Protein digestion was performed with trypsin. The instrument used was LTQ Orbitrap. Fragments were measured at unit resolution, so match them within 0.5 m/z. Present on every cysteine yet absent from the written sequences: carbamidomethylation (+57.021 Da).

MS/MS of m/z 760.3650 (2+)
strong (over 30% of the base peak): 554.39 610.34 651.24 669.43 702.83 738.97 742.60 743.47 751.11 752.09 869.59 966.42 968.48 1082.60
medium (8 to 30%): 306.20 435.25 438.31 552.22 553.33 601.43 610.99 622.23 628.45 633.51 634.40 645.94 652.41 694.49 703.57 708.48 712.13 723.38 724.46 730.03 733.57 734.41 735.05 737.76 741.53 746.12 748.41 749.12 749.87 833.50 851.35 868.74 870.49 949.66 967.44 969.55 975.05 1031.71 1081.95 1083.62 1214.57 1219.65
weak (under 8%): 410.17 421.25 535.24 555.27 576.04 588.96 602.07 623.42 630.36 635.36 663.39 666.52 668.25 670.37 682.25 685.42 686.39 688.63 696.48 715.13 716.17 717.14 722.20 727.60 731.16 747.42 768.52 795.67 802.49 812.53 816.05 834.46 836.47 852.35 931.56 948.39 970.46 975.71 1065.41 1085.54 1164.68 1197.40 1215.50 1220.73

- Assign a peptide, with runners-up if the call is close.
  DNAHNVTVDLEMR[Label:13C(6)] [99%]

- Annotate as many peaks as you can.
  p-H2O(2+): 751.11
y7: 869.59
y10(2+): 610.34
y4: 554.39
y9: 1082.60
y8: 968.48
y12(2+): 702.83
b6: 651.24
b9: 966.42
y5: 669.43
b5: 552.22
y11(2+): 645.94
y9+i: 1083.62
b8: 851.35
y7+i: 870.49
b4: 438.31
y10: 1219.65
b7-H2O: 734.41
b9+i: 967.44
y8+i: 969.55
b5+i: 553.33
y7(2+): 435.25
b6+i: 652.41
y6: 768.52
a4: 410.17
y4+i: 555.27
y5+i: 670.37
b9-H2O: 948.39
b5-NH3: 535.24
b4-NH3: 421.25
y10+i: 1220.73

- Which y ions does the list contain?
  y4, y5, y6, y7, y8, y9, y10, y11 and y12.